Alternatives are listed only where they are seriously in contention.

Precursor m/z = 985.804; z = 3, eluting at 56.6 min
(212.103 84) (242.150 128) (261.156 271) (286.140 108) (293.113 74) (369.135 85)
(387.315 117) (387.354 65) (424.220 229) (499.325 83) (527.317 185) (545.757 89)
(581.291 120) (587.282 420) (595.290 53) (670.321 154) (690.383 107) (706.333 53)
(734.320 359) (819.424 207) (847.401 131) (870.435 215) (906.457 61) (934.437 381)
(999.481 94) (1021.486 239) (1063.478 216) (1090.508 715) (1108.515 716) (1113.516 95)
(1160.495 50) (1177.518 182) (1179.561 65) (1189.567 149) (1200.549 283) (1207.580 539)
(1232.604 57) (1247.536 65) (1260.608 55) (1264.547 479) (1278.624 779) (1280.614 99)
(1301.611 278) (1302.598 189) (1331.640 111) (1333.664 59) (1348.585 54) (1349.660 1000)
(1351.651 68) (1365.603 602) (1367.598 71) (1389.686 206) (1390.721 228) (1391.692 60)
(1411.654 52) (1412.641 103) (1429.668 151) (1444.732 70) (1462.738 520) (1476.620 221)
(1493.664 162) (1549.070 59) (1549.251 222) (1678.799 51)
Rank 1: KIDGLYESDSVAALQTSNESLM[Oxidation]YYNK (confident)
Modifications: oxidation on M22 | Molecular formula: C128H199N31O47S | Calculated monoisotopic mass: 2954.3855 Da | Share of listed intensity explained: 82% | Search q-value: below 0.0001 | Measured neutral mass: 2954.390 Da | Residues the ladder does not order: K1-L5, N25-K26
Peak identities: {"261.16": "y2 +NK", "424.22": "y3 +Y", "587.28": "y4 +Y", "734.32": "y5 +M[Oxidation]", "847.40": "y6 +L", "934.44": "y7 +S", "1063.48": "y8 +E", "1177.52": "y9 +N", "1264.55": "y10 +S", "1365.60": "y11 +T", "1493.66": "y12 +Q", "527.32": "b5", "690.38": "b6 +Y", "819.42": "b7 +E", "906.46": "b8 +S", "1021.49": "b9 +D", "1108.52": "b10 +S", "1207.58": "b11 +V", "1278.62": "b12 +A", "1349.66": "b13 +A", "1462.74": "b14 +L", "670.32": "y5-CH4SO", "870.44": "y7-CH4SO", "999.48": "y8-CH4SO", "1113.52": "y9-CH4SO", "1160.50": "y9-NH3", "1200.55": "y10-CH4SO", "1247.54": "y10-NH3", "1348.59": "y11-NH3", "1429.67": "y12-CH4SO", "1476.62": "y12-NH3", "1090.51": "b10-H2O", "545.76": "b10-H2O^2", "1189.57": "b11-H2O", "595.29": "b11-H2O^2", "1260.61": "b12-H2O", "1331.64": "b13-H2O", "1444.73": "b14-H2O", "499.33": "a5", "242.15": "internal LQ", "286.14": "internal IDG", "293.11": "internal YE"}

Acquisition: Recorded for this sample: organism: Treponema phagedenis; material: cell pellet. Digestion enzyme: trypsin. The experiment used Q Exactive as its mass spectrometer.